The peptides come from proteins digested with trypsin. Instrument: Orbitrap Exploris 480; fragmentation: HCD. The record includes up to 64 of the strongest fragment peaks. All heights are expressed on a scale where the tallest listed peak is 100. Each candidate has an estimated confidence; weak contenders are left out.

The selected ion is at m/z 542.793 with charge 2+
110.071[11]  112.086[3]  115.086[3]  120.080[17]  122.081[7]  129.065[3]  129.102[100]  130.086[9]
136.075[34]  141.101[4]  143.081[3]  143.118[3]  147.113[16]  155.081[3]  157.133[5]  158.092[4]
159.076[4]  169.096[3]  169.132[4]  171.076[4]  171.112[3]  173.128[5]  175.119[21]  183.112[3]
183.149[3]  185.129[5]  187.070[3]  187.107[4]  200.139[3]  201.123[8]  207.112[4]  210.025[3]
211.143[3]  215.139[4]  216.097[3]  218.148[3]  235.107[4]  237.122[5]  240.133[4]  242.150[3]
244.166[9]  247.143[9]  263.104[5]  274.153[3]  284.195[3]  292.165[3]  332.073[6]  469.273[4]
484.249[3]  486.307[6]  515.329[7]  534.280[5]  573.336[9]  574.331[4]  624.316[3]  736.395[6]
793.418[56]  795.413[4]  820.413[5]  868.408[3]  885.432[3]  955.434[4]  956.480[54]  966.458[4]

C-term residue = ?
R, arginine.

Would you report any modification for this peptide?
No, there is none to report.

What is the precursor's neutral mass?
Neutral mass: 1083.571 Da; formula: (m/z − 1.00728) × 2.

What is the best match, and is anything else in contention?
KYGYSPITR
Conf.: 99%

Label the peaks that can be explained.
y1 = 175.119, y4 = 486.307, y5 = 573.336, y6 = 736.395, y7 = 793.418, y8 = 956.480, b2 = 292.165, y1-NH3 = 158.092, y4-NH3 = 469.273, b2-H2O = 274.153, precursor-NH3^2 = 534.280, imm R-NH3 = 112.086, imm Y = 136.075

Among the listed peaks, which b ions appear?
b2.

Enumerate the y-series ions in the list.
y1, y4, y5, y6, y7 and y8.